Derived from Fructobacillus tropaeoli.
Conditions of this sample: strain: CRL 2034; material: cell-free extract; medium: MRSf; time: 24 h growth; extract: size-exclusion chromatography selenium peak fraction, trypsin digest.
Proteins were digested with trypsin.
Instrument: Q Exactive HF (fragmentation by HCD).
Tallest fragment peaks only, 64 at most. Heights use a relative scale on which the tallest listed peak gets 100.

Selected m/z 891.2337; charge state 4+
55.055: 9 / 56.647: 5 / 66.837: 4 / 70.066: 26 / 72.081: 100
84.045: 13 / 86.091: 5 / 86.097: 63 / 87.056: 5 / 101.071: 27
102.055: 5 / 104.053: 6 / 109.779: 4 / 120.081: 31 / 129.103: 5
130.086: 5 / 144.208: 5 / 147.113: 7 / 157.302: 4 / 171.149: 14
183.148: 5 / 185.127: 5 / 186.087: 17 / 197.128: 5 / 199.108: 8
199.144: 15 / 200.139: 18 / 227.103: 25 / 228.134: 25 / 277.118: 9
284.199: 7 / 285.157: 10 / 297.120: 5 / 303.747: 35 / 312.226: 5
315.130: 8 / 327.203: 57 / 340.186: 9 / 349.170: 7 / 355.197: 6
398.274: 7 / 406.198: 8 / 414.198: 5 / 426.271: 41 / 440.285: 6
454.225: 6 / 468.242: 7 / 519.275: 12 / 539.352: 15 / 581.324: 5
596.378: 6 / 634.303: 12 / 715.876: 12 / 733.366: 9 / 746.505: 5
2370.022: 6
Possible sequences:
1. VVQVIGPVVDVAFEEGQVVPEINNALLVDLGSDK [90%]
Mods: none
Formula: C160H261N39O52
Error: +2.2 ppm
Backbone bonds with an ion: 11 of 33
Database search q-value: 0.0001
Neutral mass: 3560.906 Da
Residues whose order the peaks leave open: P7-L27, S32-D33
Marked peaks: P immonium (70.066), V immonium (72.081), E-H2O immonium (84.045), L/I immonium (86.097), N immonium (87.056), Q immonium (101.071), E immonium (102.055), F immonium (120.081), y1-H2O+ (129.103), y1-NH3+ (130.086), y1+ (147.113), a2+ (171.149), int(AL) (185.127), int(GQ) (186.087), int(PV) (197.128), int(PE-CO) (199.108), b2+ (199.144), int(VQ-CO) (200.139), int(PE) (227.103), int(VQ) (228.134), int(FE) (277.118), int(GQV) (285.157), int(EGQ-H2O) (297.120), int(EGQ) (315.130), b3+ (327.203), int(PEI) (340.186), y3+ (349.170), a4+ (398.274), y4+ (406.198), int(EGQV) (414.198), b4+ (426.271), int(VQVI) (440.285), y5+ (519.275), b5+ (539.352), b6+ (596.378), y6+ (634.303), y7+ (733.366)